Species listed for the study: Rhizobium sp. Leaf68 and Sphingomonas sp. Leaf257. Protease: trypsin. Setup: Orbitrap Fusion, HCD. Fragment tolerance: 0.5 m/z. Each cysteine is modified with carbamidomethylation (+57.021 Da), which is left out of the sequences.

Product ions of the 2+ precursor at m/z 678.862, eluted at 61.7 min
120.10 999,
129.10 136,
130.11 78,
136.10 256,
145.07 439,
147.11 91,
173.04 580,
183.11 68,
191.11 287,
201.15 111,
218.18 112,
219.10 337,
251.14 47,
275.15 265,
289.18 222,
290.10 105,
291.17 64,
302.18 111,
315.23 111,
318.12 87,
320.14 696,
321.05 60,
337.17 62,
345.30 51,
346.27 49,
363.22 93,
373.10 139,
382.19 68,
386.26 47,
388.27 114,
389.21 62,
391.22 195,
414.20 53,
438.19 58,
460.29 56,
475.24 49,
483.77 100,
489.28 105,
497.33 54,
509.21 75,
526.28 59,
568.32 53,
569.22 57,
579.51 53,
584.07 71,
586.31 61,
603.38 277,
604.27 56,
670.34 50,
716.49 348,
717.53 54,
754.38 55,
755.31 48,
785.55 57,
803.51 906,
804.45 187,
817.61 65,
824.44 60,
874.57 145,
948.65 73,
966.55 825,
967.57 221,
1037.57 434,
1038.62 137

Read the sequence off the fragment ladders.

From precursor m/z 678.862 and charge 2+, the neutral mass comes to 1355.709 Da.

y ladder, read from the C-terminal end, beginning with water plus a proton (19.018):
y1 147.11: +128.09 = K/Q
y2 218.18: +71.07 = A
y3 289.18: +71.00 = A
y4 388.27: +99.09 = V
y5 489.28: +101.01 = T
y6 603.38: +114.10 = N
y7 716.49: +113.11 = L/I
y8 803.51: +87.02 = S
y9 966.55: +163.04 = Y
y10 1037.57: +71.02 = A
Going from the last y ion to the whole peptide (MH+): 319.15 = maybe R + Y; order not shown

b fragments, read from the N-terminus, starting with one proton (1.007):
b2 173.04: +172.03 = maybe A + T, or D + G; order not shown
b3 320.14: +147.10 = F
b4 391.22: +71.08 = A
b? 754.38: +363.16 = a gap, left open

Result: [gap 172.03]FAYSLNTVAA(K/Q), incomplete where a mass is shown. Leu and Ile weigh the same, so both are written L.

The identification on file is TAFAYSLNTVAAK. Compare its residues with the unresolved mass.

The gap of 172.03 is TA, calculated 172.085.
Peptide mass: 1355.709 Da (calculated).

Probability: 0.99
Assignments:
imm(F)	120.10
y1-H2O	129.10
imm(Y)	136.10
a2	145.07
y1	147.11
b2	173.04
y2-NH3	201.15
y2	218.18
y3	289.18
b3-H2O	302.18
b3	320.14
a4	363.22
b4-H2O	373.10
y4	388.27
b4	391.22
y9++	483.77
y5	489.28
a5	526.28
y6-NH3	586.31
y6	603.38
y6 isotope	604.27
y7	716.49
y7 isotope	717.53
b7	754.38
y8-H2O	785.55
y8	803.51
y8 isotope	804.45
y9-H2O	948.65
y9	966.55
y9 isotope	967.57
y10	1037.57
y10 isotope	1038.62